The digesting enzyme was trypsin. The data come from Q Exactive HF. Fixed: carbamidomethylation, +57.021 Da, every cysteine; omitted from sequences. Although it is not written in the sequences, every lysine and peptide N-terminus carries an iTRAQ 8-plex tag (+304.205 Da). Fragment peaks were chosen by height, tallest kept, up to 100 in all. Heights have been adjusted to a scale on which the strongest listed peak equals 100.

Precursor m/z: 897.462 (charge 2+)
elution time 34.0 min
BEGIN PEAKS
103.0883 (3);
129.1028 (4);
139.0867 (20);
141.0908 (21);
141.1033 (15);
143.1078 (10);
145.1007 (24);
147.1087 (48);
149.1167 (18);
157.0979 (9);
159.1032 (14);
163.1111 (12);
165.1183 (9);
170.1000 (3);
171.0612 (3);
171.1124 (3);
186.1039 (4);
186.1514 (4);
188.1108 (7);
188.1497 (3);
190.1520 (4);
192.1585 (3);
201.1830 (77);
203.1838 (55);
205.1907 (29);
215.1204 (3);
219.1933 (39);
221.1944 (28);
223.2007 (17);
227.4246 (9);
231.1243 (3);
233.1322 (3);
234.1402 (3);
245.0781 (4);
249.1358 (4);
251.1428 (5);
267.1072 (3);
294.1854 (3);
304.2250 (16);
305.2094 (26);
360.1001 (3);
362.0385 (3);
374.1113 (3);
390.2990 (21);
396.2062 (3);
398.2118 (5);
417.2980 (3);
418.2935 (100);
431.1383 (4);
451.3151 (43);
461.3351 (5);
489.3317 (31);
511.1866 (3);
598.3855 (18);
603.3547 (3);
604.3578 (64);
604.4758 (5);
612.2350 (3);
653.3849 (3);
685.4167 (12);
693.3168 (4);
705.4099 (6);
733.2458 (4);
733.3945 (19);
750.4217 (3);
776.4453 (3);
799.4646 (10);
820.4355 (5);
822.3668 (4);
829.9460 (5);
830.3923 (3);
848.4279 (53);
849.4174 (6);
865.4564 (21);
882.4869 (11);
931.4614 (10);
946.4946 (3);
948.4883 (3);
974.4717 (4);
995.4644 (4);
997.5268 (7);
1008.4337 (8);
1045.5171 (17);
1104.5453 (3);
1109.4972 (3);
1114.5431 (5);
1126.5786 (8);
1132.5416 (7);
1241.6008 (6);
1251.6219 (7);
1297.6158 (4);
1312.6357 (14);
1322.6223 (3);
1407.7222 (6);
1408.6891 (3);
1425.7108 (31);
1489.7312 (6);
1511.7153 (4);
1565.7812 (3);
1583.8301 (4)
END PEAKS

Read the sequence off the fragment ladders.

Given a precursor m/z of 897.462 and a charge of 2+, the neutral mass equals 1792.909 Da.

We read the y series from the C-terminus, starting from water plus a proton (19.018):
y1 451.3151: +432.2973 = K(+304.21)
y2 598.3855: +147.0704 = F
y3 685.4167: +87.0312 = S
y4 799.4646: +114.0479 = N
y5 946.4946: +147.0300 = M(+15.99)
Difference between MH+ and the last y ion: 847.42 = residues not identified by this step

b ladder, read from the N-terminal end, beginning with a proton (1.007):
b1 418.2935: +417.2862 = L/I with the terminal +304.21
b2 489.3317: +71.0382 = A
b3 604.3578: +115.0261 = D
b4 733.3945: +129.0367 = E
b5 848.4279: +115.0334 = D
b6 995.4644: +147.0365 = M(+15.99)
b7 1109.4972: +114.0328 = N
From the last b ion up to MH+ less water: 666.41 = residues not identified by this step

The matching peptide is LADEDM(ox)NSFK; 1792.913 Da is its calculated mass. Caveat: nothing in these steps tells L from I.

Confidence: 0.99
Fragment ions:
ion	m/z
b1	418.2935
b3	604.3578
b5	848.4279
y1	451.3151
b2	489.3317
whole tag	305.2094
a1	390.2990
precursor-CH4SO++	865.4564
b4	733.3945
y2	598.3855
y9-CH4SO	1312.6357
y3	685.4167
b6-CH4SO	931.4614
y4	799.4646
b8-CH4SO	1132.5416
y6-CH4SO	997.5268
a4	705.4099
a5	820.4355
a2	461.3351
ADED internal	431.1383
b6	995.4644
y5	946.4946
b7	1109.4972
DED internal	360.1001